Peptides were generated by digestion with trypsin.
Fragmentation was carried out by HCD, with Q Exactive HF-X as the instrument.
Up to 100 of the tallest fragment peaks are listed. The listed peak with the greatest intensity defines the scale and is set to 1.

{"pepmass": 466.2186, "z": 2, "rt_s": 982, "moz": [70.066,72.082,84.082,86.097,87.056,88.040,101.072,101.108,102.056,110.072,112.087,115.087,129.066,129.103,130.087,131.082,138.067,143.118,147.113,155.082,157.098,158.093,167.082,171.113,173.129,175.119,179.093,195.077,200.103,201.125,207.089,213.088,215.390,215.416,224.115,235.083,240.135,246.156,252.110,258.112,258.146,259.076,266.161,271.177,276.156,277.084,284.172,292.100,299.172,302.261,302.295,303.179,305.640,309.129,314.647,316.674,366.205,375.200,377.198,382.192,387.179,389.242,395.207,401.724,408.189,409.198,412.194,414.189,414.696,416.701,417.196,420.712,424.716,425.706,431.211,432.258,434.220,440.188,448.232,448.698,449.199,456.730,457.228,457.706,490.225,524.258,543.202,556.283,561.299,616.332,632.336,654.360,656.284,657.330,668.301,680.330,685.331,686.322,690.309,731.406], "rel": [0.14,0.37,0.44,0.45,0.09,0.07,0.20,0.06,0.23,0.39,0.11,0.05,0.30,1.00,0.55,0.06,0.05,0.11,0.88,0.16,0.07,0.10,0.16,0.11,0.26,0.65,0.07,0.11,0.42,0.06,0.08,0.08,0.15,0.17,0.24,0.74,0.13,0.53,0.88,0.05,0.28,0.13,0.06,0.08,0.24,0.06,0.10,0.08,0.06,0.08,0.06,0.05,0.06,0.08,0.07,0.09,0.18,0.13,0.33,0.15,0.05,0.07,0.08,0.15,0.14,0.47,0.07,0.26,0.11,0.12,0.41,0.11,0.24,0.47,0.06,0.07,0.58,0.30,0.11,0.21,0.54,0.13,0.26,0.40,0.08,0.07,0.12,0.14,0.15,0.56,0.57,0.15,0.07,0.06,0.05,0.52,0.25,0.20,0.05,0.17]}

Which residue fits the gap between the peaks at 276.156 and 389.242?
Observed difference: 113.086. Matching residue: leucine or isoleucine (L/I). Residue mass: 113.084.

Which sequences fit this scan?
NHGM[Oxidation]SLEK - near certain, 99%

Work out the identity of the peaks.
y1 +K at 147.113 | y2 +E at 276.156 | y3 +L at 389.242 | y6 +GM[Oxidation]S at 680.330 | y7++ +H at 409.198 | b2 +NH at 252.110 | b3 +G at 309.129 | b5 +M[Oxidation]S at 543.202 | b6 +L at 656.284 | y1-H2O at 129.103 | y1-NH3 at 130.087 | y2-H2O at 258.146 | y6-CH4SO at 616.332 | y7-CH4SO++ at 377.198 | b2-NH3 at 235.083 | a1 at 87.056 | a2 at 224.115 | p-CH4SO++ at 434.220 | p-NH3++ at 457.706 | internal-GM[Oxidation]S at 292.100 | immonium K-NH3 at 84.082 | immonium L/I at 86.097 | immonium K at 101.108 | immonium E at 102.056 | immonium H at 110.072

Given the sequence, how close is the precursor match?
By calculation the m/z is 466.2187, which means an error of -0.3 ppm.

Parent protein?
Annexin (Esi_0133_0048, D7FJE4), residues 576 to 583.

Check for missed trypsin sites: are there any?
Missed sites: 0.

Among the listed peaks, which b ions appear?
b2, b3, b5 and b6.